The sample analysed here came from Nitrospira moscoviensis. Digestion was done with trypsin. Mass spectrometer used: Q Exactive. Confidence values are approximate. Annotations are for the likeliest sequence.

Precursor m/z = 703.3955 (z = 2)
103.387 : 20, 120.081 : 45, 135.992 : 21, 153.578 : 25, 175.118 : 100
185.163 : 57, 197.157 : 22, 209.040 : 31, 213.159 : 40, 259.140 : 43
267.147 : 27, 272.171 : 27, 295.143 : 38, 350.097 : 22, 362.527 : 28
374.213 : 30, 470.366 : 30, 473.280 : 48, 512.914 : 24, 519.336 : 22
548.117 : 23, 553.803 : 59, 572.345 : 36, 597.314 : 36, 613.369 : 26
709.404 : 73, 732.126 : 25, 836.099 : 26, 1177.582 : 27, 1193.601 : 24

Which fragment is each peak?
y1 = 175.118 | a2 = 185.163 | b2 = 213.159 | y4 = 374.213 | y5 = 473.280 | y11^2 = 553.803 | y6 = 572.345 | y12^2 = 597.314 | y7 = 709.404

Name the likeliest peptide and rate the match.
* LVSPSNVHVVGAAR: very high

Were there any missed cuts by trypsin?
No, none.

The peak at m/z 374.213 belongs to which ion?
m/z 374.213 corresponds to y4, i.e. the last 4 residues (GAAR), charge 1+.

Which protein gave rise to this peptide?
FlgO domain-containing protein (NITMOv2_1088, A0A0K2G9I6), residues 144 to 157.

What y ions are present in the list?
y1, y4, y5, y6, y7, y11 and y12.